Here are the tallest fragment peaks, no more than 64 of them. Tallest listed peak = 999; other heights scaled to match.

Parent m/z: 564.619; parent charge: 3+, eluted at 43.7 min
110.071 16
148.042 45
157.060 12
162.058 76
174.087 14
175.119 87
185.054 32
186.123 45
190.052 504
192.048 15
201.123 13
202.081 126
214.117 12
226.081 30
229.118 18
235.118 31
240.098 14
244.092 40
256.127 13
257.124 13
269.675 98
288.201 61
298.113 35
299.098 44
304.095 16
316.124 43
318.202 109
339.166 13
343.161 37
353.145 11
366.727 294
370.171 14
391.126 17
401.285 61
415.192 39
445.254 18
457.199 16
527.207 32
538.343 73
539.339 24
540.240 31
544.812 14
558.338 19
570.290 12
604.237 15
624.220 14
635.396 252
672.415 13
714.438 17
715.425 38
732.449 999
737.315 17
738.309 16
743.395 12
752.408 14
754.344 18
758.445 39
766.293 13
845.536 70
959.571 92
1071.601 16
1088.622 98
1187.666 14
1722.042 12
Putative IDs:
  (+42.01)-M(+15.99)NSNVENLPPHIIR (0.99)
Elemental formula: C72H118N22O23S; Monoisotopic mass: 1690.8461 Da; Explained intensity: 88%; Bonds covered: 12 of 13; Species: Homo sapiens; Precursor neutral mass: 1690.835 Da
Ions assigned: 732.449: y6; 190.052: b1; 366.727: y6^2+; 635.396: y5; 202.081: NS internal; 318.202: y5^2+; 269.675: y4^2+; 1088.622: y9; 959.571: y8; 175.119: y1; 162.058: a1; 538.343: y4; 845.536: y7; 288.201: y2; 401.285: y3; 186.123: NV-CO internal; 316.124: NSN internal; 244.092: EN internal; 415.192: NSNV internal; 715.425: y6-NH3; 343.161: NVE internal; 298.113: NSN-H2O internal; 235.118: PH internal; 540.240: b5-CH4SO; 226.081: EN-H2O internal; 558.338: PPHII internal; 445.254: LPPH internal; 229.118: VE internal; 391.126: b3; 304.095: b2; 457.199: NVEN internal; 110.071: imm H; 604.237: b5; 544.812: y9^2+; 240.098: b2-CH4SO; 174.087: NS-CO internal; 201.123: VE-CO internal; 743.395: y13-NH3^2+; 214.117: NV internal

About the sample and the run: Sample origin: Homo sapiens. Protein digestion was performed with trypsin. Fragment ions were generated by HCD.